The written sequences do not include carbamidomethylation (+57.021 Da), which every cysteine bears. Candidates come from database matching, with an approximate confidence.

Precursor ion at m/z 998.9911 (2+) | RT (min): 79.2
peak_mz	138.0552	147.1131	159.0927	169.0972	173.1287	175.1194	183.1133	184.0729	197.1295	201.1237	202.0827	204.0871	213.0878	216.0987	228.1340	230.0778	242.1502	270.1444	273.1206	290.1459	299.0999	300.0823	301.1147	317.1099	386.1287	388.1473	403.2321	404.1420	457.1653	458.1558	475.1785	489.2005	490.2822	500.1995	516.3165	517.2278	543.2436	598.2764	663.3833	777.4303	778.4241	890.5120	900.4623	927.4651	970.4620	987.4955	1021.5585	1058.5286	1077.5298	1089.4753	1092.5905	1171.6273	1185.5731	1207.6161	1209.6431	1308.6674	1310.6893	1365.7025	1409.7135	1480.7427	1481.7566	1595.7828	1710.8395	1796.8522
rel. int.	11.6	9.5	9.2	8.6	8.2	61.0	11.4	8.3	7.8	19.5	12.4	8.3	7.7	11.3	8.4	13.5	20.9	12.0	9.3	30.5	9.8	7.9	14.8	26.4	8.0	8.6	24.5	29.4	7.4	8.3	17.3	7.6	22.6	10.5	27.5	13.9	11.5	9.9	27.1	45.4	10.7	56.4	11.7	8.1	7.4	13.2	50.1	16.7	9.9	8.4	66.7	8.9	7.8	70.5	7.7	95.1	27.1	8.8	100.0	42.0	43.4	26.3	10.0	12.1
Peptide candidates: {"ISSNDATTDAMLNFLIDR": "99%"}
Monoisotopic mass: 1995.9572 Da
Share of listed intensity explained: 74%
Stretches of unproven order: I1-S2, S3-N4
Marked peaks:
173.1287  a(2)
175.1194  y(1)
183.1133  b(2)-H2O
184.0729  internal-SN-H2O
201.1237  b(2)
202.0827  internal-SN
228.1340  internal-LN
230.0778  internal-ND
270.1444  b(3)-H2O
273.1206  y(2)-NH3
290.1459  y(2)
299.0999  internal-SND-H2O
301.1147  internal-NDA
317.1099  internal-SND
388.1473  internal-SNDA
403.2321  y(3)
404.1420  internal-SSND
500.1995  b(5)-NH3
516.3165  y(4)
517.2278  b(5)
663.3833  y(5)
777.4303  y(6)
890.5120  y(7)
1021.5585  y(8)
1092.5905  y(9)
1207.6161  y(10)
1308.6674  y(11)
1409.7135  y(12)
1480.7427  y(13)
1481.7566  y(13) iso1
1595.7828  y(14)
1796.8522  y(16)

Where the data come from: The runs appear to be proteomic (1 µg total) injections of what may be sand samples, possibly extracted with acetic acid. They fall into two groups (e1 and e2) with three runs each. Protein digestion was performed with trypsin. The method of fragmentation was HCD.